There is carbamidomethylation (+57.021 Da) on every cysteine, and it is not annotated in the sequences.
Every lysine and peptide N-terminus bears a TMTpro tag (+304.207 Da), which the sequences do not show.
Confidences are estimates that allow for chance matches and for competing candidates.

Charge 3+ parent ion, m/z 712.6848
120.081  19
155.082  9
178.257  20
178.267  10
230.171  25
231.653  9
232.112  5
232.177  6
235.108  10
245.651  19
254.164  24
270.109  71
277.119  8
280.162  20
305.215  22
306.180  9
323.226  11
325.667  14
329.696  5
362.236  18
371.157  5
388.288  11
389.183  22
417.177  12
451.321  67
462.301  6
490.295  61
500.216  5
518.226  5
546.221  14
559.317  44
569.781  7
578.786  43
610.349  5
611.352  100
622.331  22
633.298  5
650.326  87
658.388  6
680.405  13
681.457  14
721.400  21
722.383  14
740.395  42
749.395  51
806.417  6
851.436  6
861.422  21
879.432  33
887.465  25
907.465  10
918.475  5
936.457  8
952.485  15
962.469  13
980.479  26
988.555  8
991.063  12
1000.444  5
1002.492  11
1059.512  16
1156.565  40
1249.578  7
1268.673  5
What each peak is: nothing assigned
Candidate: none found
Neutral mass: 2135.033 Da

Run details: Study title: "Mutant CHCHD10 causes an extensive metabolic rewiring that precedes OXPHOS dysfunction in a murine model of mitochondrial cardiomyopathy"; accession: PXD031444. The sample comes from Mus musculus. The sample: material: heart. Enzyme: trypsin. The spectra come from Orbitrap Fusion Lumos, and fragmentation was by HCD.